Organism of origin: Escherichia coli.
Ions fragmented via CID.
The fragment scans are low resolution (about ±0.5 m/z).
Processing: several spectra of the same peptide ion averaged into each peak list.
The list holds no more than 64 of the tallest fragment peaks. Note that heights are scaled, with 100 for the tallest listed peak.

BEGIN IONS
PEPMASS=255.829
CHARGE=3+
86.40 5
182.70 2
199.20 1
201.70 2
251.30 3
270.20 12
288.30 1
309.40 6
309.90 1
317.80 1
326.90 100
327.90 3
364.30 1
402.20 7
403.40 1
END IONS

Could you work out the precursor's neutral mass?
Subtract 1.00728 from the m/z and multiply the result by 3: 764.465 Da.

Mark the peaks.
402.20 → y4
201.70 → y4^2
326.90 → y6^2
270.20 → y5^2 or y2-18
403.40 → y4+i

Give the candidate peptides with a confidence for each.
LIHGGLR
Conf.: 0.99

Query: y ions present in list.
y4 and y6.

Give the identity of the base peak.
m/z 326.90 represents y6^2, namely the last 6 residues (IHGGLR), charge 2+.

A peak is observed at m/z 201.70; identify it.
m/z 201.70 corresponds to y4^2, i.e. the last 4 residues (GGLR), charge 2+.